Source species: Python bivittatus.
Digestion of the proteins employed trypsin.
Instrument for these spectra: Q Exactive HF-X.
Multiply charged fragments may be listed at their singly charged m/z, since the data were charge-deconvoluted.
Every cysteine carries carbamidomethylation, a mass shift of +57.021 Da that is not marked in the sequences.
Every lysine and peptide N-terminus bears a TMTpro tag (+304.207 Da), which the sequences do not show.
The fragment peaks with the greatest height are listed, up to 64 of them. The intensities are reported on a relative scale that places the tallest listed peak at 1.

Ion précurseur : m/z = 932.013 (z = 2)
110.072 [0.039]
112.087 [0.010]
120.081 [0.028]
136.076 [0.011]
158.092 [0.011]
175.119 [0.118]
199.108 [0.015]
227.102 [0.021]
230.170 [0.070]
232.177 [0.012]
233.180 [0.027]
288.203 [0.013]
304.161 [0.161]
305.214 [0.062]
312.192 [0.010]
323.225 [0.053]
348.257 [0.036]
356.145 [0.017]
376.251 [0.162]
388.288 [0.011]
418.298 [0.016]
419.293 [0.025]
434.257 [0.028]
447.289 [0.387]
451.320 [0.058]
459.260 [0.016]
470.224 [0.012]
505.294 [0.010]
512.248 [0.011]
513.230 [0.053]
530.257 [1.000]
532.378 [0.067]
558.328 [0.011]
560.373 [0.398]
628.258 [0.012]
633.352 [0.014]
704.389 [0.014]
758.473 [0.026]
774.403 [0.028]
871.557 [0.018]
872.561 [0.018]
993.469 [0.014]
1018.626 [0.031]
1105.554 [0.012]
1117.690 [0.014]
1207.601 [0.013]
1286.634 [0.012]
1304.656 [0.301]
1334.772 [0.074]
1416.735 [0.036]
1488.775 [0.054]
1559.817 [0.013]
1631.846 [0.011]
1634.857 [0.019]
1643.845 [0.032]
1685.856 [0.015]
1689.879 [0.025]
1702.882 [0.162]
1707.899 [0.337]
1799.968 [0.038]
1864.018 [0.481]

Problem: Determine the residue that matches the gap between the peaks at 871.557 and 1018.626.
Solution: Subtraction gives 147.069, which matches the residue mass of phenylalanine (F) (147.068).

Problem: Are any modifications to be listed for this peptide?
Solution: No, none to report.

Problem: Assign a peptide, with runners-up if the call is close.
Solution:
#1 AAIPTLFVTDPEER (99%)

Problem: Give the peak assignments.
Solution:
| m/z | ion |
|---|---|
| 112.09 | imm. R-NH3 |
| 120.08 | imm. F |
| 158.09 | y1-NH3 |
| 175.12 | y1 |
| 199.11 | internal PT |
| 227.10 | internal PE |
| 304.16 | y2 |
| 305.21 | cleaved tag |
| 312.19 | internal IPT |
| 348.26 | a1 |
| 356.15 | internal PEE |
| 376.25 | b1 |
| 419.29 | a2 |
| 447.29 | b2 |
| 459.26 | internal PTLF |
| 512.25 | y4-H2O |
| 513.23 | y4-NH3 |
| 530.26 | y4 |
| 532.38 | a3 |
| 558.33 | internal PTLFV |
| 560.37 | b3 |
| 628.26 | y5-NH3 |
| 758.47 | b5 |
| 871.56 | b6 |
| 872.56 | b6 M+1 |
| 1018.63 | b7 |
| 1105.55 | y9 |
| 1117.69 | b8 |
| 1286.63 | y11-NH3 |
| 1416.74 | y12 |

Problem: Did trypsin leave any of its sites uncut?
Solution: No missed sites.

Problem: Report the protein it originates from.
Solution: Obscurin-like (LOC103049927, A0A9F5IZZ2), residues 2608 to 2621.

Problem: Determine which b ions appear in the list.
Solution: b1, b2, b3, b5, b6, b7 and b8.

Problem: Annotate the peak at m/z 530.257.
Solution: For m/z 530.257, the assignment is y4: the last 4 residues (PEER), charge 1+.